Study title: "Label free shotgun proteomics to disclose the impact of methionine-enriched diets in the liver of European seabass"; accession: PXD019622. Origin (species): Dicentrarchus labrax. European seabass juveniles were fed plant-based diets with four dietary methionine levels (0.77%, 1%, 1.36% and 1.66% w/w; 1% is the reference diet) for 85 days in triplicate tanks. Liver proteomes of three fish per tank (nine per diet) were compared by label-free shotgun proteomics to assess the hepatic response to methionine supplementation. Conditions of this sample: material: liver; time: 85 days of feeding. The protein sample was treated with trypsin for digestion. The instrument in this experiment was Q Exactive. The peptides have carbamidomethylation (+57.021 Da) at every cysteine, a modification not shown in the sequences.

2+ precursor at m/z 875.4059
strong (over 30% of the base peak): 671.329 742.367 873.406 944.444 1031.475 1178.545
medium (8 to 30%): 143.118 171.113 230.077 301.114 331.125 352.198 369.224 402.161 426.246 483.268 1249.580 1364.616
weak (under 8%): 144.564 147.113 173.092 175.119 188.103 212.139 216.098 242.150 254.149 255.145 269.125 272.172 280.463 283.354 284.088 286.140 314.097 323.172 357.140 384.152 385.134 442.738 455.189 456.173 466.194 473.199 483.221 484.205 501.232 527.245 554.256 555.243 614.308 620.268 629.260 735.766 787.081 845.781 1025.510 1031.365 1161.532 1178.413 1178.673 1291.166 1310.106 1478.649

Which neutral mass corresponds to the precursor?
Neutral mass: 1748.797 Da; formula: (m/z − 1.00728) × 2.

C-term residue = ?
R (arginine).

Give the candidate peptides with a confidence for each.
VATNDAFSAMAGMGGPPR 0.99

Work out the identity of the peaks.
a2 = 143.118; b2 = 171.113; int. AT = 173.092; y1 = 175.119; int. TN-28 = 188.103; int. TN = 216.098; int. ND = 230.077; b3-18 = 254.149; y2-17 = 255.145; y2 = 272.172; int. NDA = 301.114; int. TND = 331.125; y3-17 = 352.198; y3 = 369.224; int. ATND = 402.161; y4 = 426.246; b5-18 = 483.221; y5 = 483.268; b5-17 = 484.205; b5 = 501.232; b6-18 = 554.256; b6-17 = 555.243; y6 = 614.308; y7 = 671.329; y8 = 742.367; y9 = 873.406; y10 = 944.444; y11 = 1031.475; y12 = 1178.545; y13 = 1249.580; y14 = 1364.616; b16 = 1478.649

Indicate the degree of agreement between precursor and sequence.
Error -0.1 ppm vs. calculated m/z 875.4060.

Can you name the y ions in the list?
y1, y2, y3, y4, y5, y6, y7, y8, y9, y10, y11, y12, y13 and y14.

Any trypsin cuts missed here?
There are none.

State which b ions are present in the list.
b2, b5 and b16.